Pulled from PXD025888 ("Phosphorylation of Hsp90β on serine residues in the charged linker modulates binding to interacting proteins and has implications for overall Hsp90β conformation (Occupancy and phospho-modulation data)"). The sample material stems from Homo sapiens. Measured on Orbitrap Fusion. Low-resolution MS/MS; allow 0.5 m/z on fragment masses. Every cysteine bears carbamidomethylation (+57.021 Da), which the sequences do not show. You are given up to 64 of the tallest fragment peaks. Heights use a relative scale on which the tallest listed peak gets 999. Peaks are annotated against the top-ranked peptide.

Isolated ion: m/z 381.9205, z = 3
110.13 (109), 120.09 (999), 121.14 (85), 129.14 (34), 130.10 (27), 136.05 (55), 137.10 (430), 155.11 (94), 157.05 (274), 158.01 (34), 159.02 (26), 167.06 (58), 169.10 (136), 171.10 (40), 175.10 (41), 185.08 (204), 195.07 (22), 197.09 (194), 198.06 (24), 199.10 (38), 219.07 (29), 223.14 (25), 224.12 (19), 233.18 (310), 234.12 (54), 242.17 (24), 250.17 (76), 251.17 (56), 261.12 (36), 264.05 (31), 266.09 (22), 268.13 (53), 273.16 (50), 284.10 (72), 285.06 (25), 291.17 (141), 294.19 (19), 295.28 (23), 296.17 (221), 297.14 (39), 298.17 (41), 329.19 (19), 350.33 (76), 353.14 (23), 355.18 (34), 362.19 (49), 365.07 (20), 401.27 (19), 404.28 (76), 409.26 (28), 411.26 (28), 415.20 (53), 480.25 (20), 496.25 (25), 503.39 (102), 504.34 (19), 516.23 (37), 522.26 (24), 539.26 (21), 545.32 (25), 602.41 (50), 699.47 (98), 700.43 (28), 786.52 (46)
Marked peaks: 155.11 = y1 +K[+8.0142], 291.17 = y2 +K[+8.0142], 404.28 = y3 +I, 503.39 = y4 +V, 602.41 = y5 +V, 699.47 = y6 +P, 350.33 = y6²⁺, 786.52 = y7 +S, 261.12 = b2 +FL, 137.10 = y1-H2O, 273.16 = y2-H2O, 233.18 = a2, 120.09 = imm. F, 504.34 = y4+i, 700.43 = y6+i
Ranked matches:
- FLPSPVVIK[+8.0142]K[+8.0142] (high, 99%)
Mods: a heavy SILAC label on K9 and a heavy SILAC label on K10; Chemical formula: C44[13C]12H94N8[15N]4O12; Precursor mass error: -0.1 ppm; Bond coverage: 8 of 9; Measured neutral mass: 1142.740 Da